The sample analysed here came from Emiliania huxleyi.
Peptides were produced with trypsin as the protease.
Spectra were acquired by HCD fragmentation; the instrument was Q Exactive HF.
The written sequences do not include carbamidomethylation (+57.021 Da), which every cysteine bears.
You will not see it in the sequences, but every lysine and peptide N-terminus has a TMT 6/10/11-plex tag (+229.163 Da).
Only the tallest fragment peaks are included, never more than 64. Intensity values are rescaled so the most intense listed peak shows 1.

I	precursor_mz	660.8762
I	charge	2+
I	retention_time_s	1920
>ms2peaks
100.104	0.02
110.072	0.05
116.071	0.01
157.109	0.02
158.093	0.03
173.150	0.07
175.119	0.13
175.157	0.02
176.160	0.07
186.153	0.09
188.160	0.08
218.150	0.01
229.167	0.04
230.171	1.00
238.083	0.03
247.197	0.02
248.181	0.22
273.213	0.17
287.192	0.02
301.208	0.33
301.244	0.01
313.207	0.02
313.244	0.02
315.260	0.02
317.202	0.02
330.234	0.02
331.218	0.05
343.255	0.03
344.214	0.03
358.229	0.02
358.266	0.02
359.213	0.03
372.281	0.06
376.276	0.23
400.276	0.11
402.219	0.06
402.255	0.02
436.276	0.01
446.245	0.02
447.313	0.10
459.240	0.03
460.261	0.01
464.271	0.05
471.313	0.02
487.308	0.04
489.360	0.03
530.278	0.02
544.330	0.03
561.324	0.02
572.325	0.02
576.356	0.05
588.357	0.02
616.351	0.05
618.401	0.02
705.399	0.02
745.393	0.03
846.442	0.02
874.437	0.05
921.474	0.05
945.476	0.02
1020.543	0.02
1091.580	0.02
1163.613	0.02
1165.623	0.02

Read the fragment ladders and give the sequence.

The precursor has m/z 660.8762 and charge 2+, which gives a neutral mass of 1319.738 Da.

y series, reading in from the C-terminus, initial value water plus a proton (19.018):
y1 376.276: +357.258 = K(+229.16)
y2 447.313: +71.037 = A
y3 576.356: +129.043 = E
y4 705.399: +129.043 = E
y6 921.474: +216.075 = possibly D + T, or E + S
y7 1020.543: +99.069 = V
MH+ - last y ion: 300.20 = A with the terminal +229.16

The b series is read from the N-terminus and starts from a proton (1.007):
b1 301.208: +300.201 = A with the terminal +229.16
b2 400.276: +99.068 = V
b3 487.308: +87.032 = S
b4 616.351: +129.043 = E
b5 745.393: +129.042 = E
b6 874.437: +129.044 = E
b7 945.476: +71.039 = A
The gap from the last b ion to the whole peptide (MH+, less water) is 357.26, which corresponds to K(+229.16)

Peptide match AVSEEEAK; calc. mass 1319.734 Da.

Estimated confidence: near certain
Explained peaks:
  376.276 y(1)
  447.313 y(2)
  576.356 y(3)
  705.399 y(4)
  921.474 y(6)
  1020.543 y(7)
  301.208 b(1)
  400.276 b(2)
  487.308 b(3)
  616.351 b(4)
  745.393 b(5)
  874.437 b(6)
  945.476 b(7)
  358.266 y(1)-H2O
  273.213 a(1)
  372.281 a(2)
  588.357 a(4)
  846.442 a(6)
  230.171 whole tag